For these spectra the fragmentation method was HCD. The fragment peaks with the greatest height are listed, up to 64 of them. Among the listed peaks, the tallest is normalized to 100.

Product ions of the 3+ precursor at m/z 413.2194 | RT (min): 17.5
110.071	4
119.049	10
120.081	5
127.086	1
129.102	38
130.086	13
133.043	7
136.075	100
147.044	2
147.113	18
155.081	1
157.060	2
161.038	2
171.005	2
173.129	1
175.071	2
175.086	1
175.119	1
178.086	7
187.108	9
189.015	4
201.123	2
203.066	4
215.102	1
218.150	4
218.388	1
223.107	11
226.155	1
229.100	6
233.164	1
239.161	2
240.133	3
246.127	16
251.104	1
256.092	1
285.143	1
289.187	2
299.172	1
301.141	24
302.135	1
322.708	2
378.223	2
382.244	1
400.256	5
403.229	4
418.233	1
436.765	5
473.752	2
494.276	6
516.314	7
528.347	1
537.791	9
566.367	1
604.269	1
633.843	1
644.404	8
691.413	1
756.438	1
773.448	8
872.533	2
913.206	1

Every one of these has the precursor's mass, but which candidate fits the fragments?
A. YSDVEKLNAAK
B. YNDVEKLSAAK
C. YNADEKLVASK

The answer is A, YSDVEKLNAAK. Looking at matched b and y ions, we get 12 for A, 4 for B and 2 for C.

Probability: 99%
Peak annotations: y1-18 (129.102); y1-17 (130.086); imm(Y) (136.075); y1 (147.113); int. SD-28 (175.071); int. DV-28 (187.108); y2-17 (201.123); int. SD (203.066); int. DV (215.102); y2 (218.150); a2 (223.107); b2 (251.104); y3 (289.187); int. LNA (299.172); int. SDV (302.135); y6^2 (322.708); y7-18^2 (378.223); y4 (403.229); y8^2 (436.765); y9^2 (494.276); y5 (516.314); y10^2 (537.791); y6 (644.404); y7 (773.448)